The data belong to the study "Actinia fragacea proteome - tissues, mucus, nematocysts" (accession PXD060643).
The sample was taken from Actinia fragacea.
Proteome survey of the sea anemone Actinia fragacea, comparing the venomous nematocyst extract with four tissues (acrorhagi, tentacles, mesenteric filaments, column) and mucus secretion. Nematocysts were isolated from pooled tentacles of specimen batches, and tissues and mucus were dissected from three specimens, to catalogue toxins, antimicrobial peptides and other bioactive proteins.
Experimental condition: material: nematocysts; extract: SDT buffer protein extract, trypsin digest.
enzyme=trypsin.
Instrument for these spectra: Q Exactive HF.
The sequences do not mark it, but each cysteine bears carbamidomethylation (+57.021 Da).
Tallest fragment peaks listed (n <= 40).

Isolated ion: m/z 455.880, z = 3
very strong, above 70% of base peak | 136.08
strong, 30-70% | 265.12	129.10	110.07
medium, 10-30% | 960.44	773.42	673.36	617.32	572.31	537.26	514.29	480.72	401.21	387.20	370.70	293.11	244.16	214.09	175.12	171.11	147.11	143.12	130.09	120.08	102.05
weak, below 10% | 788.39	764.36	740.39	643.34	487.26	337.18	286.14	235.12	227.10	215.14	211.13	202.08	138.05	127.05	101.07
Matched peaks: 175.12 y_1+, 387.20 y_3+, 572.31 y_5+, 673.36 y_6+, 337.18 y_6++, 788.39 y_7+, 960.44 y_9+, 480.72 y_9++, 537.26 y_10++, 293.11 b_2+, 265.12 a_2+, 143.12 LG-CO internal, 171.11 LG internal, 286.14 LGD internal, 102.05 immonium E, 136.08 immonium Y
Top candidate: YELGDDTGKPDR 0.99
Intensity explained: 52%
Observed mass: 1364.618 Da
Order not fixed by the main ion series: Y1-E2, G4-D5, G8-K9, P10-D11